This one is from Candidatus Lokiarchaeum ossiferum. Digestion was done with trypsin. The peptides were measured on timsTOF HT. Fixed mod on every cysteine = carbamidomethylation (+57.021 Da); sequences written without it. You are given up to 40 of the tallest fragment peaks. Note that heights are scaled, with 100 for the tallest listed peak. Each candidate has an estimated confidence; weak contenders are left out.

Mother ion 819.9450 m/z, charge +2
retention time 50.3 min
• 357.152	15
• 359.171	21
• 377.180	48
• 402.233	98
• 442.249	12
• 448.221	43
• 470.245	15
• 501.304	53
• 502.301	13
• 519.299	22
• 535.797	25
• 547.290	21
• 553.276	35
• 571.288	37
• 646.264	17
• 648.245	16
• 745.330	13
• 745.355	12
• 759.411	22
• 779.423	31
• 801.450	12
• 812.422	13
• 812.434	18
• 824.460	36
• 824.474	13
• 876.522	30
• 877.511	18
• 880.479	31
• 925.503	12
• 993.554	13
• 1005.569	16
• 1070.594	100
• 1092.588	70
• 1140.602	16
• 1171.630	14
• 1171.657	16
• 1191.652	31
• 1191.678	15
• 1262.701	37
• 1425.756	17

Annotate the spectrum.
| m/z | ion |
|---|---|
| 402.233 | y4 |
| 501.304 | y5 |
| 876.522 | y8 |
| 1005.569 | y9 |
| 1092.588 | y10 |
| 1191.652 | y11 |
| 1262.701 | y12 |
| 1425.756 | y13 |
| 377.180 | b3 |
| 448.221 | b4 |
| 547.290 | b5 |
| 359.171 | b3-18 |
| 745.355 | b7-18 |

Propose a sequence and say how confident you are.
1. NVYAVSEYLVVPASK: 0.99

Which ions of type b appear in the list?
b3, b4 and b5.

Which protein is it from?
NADH-quinone oxidoreductase subunit NuoE (NEF87_001207, A0ABY6HPU9), residues 41 to 55.